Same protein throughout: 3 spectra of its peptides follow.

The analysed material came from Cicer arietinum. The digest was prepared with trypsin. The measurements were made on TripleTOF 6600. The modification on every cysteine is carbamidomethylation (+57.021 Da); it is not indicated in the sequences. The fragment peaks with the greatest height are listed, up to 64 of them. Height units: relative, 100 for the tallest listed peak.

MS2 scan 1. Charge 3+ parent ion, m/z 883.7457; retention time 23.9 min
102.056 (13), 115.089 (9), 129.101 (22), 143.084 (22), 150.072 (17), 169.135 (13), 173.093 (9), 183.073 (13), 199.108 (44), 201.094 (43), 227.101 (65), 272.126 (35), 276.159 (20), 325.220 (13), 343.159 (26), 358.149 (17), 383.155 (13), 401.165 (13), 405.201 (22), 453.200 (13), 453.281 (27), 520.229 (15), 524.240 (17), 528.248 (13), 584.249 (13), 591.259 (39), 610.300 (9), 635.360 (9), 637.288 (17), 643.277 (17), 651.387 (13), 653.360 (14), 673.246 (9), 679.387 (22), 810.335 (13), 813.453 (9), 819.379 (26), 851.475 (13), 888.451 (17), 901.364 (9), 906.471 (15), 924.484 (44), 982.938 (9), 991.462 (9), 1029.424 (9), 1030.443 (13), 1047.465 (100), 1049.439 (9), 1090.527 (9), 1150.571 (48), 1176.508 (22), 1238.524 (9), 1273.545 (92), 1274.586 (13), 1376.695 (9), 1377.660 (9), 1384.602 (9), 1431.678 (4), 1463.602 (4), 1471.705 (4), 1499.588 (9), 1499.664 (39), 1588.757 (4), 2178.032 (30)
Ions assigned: 276.159: y2+ +EK | 405.201: y3+ +E | 520.229: y4+ +D | 591.259: y5+ +A | 819.379: y7+ +EV | 1047.465: y9+ +PM | 524.240: y9++ | 1176.508: y10+ +E | 1273.545: y11+ +P | 637.288: y11++ | 1499.664: y13+ +PE | 991.462: y17++ | 2178.032: y19+ +PV | 143.084: b2+ +AA | 272.126: b3+ +E | 343.159: b4+ +A | 924.484: b9+ | 1150.571: b11+ +PE | 1376.695: b13+ +PE | 129.101: y1-H2O+ | 1030.443: y9-NH3+ | 1384.602: y12-H2O+ | 982.938: y17-NH3++ | 906.471: b9-H2O+ | 115.089: a2+ | 453.200: internal PEPE | 453.281: internal PVKQ | 528.248: internal PMEVA | 643.277: internal PMEVAD | 102.056: E immonium
Proposed peptide: AAEAEPVKQPEPEPEPMEVADEEK
Certainty: 0.99
Not ruled out: none close

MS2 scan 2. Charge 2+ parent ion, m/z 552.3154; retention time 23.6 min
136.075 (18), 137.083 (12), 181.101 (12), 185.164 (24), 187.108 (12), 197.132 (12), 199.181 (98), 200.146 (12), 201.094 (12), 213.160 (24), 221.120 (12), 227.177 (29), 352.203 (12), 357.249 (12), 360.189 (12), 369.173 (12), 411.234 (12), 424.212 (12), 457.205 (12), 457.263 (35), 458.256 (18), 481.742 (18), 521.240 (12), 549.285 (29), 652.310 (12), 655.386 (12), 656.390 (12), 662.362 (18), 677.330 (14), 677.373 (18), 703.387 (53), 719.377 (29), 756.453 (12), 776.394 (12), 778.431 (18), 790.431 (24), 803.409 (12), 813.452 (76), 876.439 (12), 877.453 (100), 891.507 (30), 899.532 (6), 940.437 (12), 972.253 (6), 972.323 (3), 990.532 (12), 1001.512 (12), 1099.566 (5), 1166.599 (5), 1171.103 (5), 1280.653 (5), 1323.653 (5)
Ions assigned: 549.285: y4+ | 662.362: y5+ +I | 719.377: y6+ +G | 790.431: y7+ +A | 877.453: y8+ +S | 990.532: y9+ +I | 227.177: b2+ +LI | 655.386: y6-CH4SO+ | 813.452: y8-CH4SO+ | 199.181: a2+
Proposed peptide: LISAGIVQM[Oxidation]R
Certainty: 0.99
Not ruled out: none close

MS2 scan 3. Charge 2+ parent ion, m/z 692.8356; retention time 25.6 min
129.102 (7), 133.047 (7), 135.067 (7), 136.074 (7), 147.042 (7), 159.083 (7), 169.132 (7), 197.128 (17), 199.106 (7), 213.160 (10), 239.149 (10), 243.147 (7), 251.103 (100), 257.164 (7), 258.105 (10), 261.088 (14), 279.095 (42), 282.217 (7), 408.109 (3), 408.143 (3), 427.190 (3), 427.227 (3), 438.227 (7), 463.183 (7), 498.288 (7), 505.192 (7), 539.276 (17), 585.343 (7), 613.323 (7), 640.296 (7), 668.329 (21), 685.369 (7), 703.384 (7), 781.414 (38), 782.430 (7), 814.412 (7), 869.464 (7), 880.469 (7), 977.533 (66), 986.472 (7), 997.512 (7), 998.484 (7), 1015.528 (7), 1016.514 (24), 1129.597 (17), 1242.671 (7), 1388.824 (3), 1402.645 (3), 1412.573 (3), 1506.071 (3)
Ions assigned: 438.227: y3+ +YQK | 539.276: y4+ +T | 668.329: y5+ +E | 781.414: y6+ +I | 880.469: y7+ +V | 977.533: y8+ +P | 279.095: b2+ +DY | 408.143: b3+ +E | 505.192: b4+ +P | 129.102: y1-H2O+ | 261.088: b2-H2O+ | 251.103: a2+ | 169.132: internal PV-CO | 197.128: internal PV | 213.160: internal VI | 136.074: Y immonium
Proposed peptide: DYEPVIETYQK
Certainty: 0.99
Not ruled out: none close

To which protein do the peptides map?
Hsp70-Hsp90 organizing protein 3-like (LOC101494428, A0A1S2YXU4).

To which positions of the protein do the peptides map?
AAEAEPVKQPEPEPEPMEVADEEK (222-245), DYEPVIETYQK (348-358), LISAGIVQMR (573-582).

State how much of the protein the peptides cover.
Coverage: 45 of 582 residues, 8%.